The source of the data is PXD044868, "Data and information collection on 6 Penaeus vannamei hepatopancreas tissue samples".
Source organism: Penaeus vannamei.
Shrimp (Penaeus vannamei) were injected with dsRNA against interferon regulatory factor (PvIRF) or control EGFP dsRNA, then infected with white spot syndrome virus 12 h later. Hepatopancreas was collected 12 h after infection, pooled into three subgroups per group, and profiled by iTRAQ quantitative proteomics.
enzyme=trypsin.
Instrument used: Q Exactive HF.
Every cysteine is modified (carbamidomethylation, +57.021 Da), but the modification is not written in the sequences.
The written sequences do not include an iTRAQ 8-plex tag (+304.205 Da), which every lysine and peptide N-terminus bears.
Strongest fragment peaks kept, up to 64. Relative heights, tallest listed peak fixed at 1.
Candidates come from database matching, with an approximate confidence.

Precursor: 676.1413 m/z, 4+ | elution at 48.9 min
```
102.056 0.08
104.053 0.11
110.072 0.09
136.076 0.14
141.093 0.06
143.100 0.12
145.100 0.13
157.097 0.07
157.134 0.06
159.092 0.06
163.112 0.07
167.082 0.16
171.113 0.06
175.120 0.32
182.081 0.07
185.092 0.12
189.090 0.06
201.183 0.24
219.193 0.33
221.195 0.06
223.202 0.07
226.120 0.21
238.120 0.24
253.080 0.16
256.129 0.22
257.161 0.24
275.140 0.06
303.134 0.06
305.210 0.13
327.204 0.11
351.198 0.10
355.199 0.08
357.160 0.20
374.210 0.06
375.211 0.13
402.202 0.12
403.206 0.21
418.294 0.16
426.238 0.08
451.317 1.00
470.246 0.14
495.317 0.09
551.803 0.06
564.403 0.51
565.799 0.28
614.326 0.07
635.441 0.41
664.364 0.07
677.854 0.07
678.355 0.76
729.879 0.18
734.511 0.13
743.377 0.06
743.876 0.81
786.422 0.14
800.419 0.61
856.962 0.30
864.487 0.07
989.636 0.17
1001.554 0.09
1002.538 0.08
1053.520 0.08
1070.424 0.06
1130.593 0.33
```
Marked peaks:
m/z 451.32: y1
m/z 564.40: y2
m/z 635.44: y3
m/z 734.51: y4
m/z 989.64: y7
m/z 495.32: y7²⁺
m/z 418.29: b1
m/z 864.49: b6
m/z 1001.55: b7
m/z 1130.59: b8
m/z 565.80: b8²⁺
m/z 614.33: b9²⁺
m/z 678.36: b10²⁺
m/z 743.88: b11²⁺
m/z 800.42: b12²⁺
m/z 856.96: b13²⁺
m/z 157.10: internal PS-CO
m/z 167.08: internal PS-H2O
m/z 171.11: internal AV
m/z 185.09: internal PS
m/z 226.12: internal PQ
m/z 238.12: internal PSA-H2O
m/z 256.13: internal PSA
m/z 355.20: internal PSAV
m/z 357.16: internal PQM
m/z 426.24: internal PSAVA
m/z 470.25: internal PQMI
m/z 102.06: imm. E
m/z 104.05: imm. M
m/z 110.07: imm. H
Candidate: LGFAGNHEPQMIIPSAVAIK, secure, 99%
Mods: only the fixed ones | Monoisotopic mass: 2700.5247 Da | Precursor mass error: +4.2 ppm | Share of listed intensity explained: 66% | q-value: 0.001 | Organism: Penaeus vannamei | Precursor neutral mass: 2700.536 Da